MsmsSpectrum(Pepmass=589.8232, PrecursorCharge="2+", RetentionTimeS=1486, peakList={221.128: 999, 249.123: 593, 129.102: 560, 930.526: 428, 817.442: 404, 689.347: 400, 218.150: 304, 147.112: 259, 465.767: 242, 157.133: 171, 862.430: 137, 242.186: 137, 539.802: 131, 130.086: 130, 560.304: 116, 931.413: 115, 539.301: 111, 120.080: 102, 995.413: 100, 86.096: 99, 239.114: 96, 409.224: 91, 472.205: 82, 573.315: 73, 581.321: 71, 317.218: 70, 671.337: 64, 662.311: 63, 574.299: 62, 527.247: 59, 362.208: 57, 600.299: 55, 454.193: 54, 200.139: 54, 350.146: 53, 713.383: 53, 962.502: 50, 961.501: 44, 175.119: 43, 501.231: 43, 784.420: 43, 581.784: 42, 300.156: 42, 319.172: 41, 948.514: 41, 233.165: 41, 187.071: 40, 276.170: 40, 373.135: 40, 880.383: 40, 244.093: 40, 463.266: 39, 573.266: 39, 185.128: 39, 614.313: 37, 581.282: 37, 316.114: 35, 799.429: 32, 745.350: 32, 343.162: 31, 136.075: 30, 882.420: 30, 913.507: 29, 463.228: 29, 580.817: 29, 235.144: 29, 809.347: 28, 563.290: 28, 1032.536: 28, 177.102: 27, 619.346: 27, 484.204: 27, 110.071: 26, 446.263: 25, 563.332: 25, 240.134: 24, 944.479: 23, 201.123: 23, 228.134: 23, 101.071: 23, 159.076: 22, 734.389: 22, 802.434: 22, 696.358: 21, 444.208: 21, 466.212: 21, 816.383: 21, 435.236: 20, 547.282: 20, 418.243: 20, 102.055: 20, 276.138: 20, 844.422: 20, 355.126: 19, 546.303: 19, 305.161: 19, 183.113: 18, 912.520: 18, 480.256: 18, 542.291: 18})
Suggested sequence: TFLKENEVAK [confident]
Modified residues: none | Theoretical neutral mass: 1177.6343 Da | Intensity explained: 72% | Cleavages seen: 9 of 9
Fragment matches:
m/z 86.096: Imm-L/I
m/z 102.055: Imm-E
m/z 120.080: Imm-F
m/z 129.102: y1-H2O
m/z 130.086: y1-NH3
m/z 147.112: y1
m/z 200.139: y2-H2O
m/z 201.123: y2-NH3
m/z 218.150: y2
m/z 221.128: a2
m/z 242.186: internal-LK
m/z 244.093: internal-EN
m/z 249.123: b2
m/z 317.218: y3
m/z 343.162: internal-NEV
m/z 355.126: internal-ENE-H2O
m/z 362.208: b3
m/z 373.135: internal-ENE
m/z 409.224: y7++
m/z 446.263: y4
m/z 465.767: y8++
m/z 472.205: internal-ENEV
m/z 501.231: internal-KENE
m/z 539.301: y9++
m/z 539.802: y9++ iso1
m/z 542.291: y5-H2O
m/z 560.304: y5
m/z 580.817: precursor-H2O++
m/z 619.346: b5
m/z 671.337: y6-H2O
m/z 689.347: y6
m/z 799.429: y7-H2O
m/z 817.442: y7
m/z 844.422: b7-H2O
m/z 862.430: b7
m/z 912.520: y8-H2O
m/z 913.507: y8-NH3
m/z 930.526: y8
m/z 944.479: b8-NH3
m/z 961.501: b8
m/z 962.502: b8 iso1
m/z 1032.536: b9
Likely interfering peptide: AIDAM[Oxidation]DEVGSR (2+), giving y1 175.119, b2 185.128, b3 300.156, y3 319.172, y4 418.243, y5 547.282, y6 662.311, y7 809.347, y8 880.383, y9 995.413

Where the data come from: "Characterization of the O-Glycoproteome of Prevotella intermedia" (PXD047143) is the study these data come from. Derived from Prevotella intermedia ATCC 25611 = DSM 20706. Sample conditions: strain: ATCC 25611. Digestion was done with trypsin. Instrument of acquisition: Orbitrap Fusion Lumos.